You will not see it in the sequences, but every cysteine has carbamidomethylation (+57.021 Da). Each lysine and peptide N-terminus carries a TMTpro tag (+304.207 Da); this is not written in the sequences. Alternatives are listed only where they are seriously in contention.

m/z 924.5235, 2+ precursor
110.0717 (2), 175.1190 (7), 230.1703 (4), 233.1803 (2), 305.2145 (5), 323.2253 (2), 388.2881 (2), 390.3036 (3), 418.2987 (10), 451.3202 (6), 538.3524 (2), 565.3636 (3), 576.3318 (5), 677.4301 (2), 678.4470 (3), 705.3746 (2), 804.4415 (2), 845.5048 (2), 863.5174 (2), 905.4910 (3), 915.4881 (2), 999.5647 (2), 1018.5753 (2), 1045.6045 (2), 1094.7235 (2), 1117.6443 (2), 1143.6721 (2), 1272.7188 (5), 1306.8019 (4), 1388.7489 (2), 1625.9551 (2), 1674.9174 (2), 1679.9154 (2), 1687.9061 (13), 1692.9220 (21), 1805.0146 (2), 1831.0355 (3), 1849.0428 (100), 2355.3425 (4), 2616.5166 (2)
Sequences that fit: {"GVDEVTIVNLLTN[Deamidated]R": "55%", "GVDEVTIVN[Deamidated]LLTNR": "30%", "something else": "15%"}
The peaks do not settle the modification site.
Protein: Annexin (ANXA2, A0A9F2WG30) | Protein's organism: Python bivittatus | Measured neutral mass: 1847.032 Da
What each peak is, assuming the first:
- 175.1190: y1
- 305.2145: tag ion
- 576.3318: b3
- 705.3746: b4
- 804.4415: b5
- 905.4910: b6
- 1018.5753: b7
- 1117.6443: b8
- 1143.6721: y10
- 1272.7188: y11

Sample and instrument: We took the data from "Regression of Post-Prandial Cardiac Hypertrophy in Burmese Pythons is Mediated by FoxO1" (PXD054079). Species sampled: Python bivittatus. The sample: material: heart ventricle tissue; mixed: pooled feeding timepoints (TMT multiplex). Proteolysis: trypsin. The spectra were recorded on Q Exactive HF-X. Fragment peaks have been charge-reduced to 1+ wherever their charge could be determined.